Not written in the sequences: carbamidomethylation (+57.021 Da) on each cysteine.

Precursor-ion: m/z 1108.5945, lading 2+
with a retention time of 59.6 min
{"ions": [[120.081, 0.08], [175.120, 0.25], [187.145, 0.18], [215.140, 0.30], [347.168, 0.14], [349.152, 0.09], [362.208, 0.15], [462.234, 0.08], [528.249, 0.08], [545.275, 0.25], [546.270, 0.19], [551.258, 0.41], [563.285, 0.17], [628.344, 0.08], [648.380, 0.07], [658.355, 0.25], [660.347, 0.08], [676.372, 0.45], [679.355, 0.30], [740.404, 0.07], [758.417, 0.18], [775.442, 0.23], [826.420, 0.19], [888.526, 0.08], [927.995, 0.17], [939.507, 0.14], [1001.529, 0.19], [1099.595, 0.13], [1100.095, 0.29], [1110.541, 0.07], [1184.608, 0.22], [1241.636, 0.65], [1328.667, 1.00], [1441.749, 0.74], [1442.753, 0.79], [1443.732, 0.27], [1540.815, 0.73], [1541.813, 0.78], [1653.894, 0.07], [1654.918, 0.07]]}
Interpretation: TLFSNIVLSGGSTLFKGFGDR (0.99)
Calculated monoisotopic mass: 2215.1637 Da
Error: +4.8 ppm
Protein: Alpha-centractin (ACTR1A, P61163)
Protein positions: 293-313
Explained peaks: 120.081 -> immonium F | 175.120 -> y1 | 187.145 -> a2 | 215.140 -> b2 | 347.168 -> y3 | 349.152 -> internal FSN | 362.208 -> b3 | 462.234 -> internal LFSN | 545.275 -> b5-H2O | 551.258 -> y5 | 563.285 -> b5 | 658.355 -> b6-H2O | 676.372 -> b6 | 679.355 -> y6 | 758.417 -> b7-NH3 | 775.442 -> b7 | 826.420 -> y7 | 888.526 -> b8 | 927.995 -> y18++ | 939.507 -> y8 | 1001.529 -> y19++ | 1099.595 -> precursor-H2O++ | 1100.095 -> precursor-H2O++ isotope | 1184.608 -> y11 | 1241.636 -> y12 | 1328.667 -> y13 | 1441.749 -> y14 | 1442.753 -> y14 isotope | 1540.815 -> y15 | 1541.813 -> y15 isotope | 1653.894 -> y16

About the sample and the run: Species of origin: Homo sapiens. For digestion, trypsin was used. Frag. method: HCD.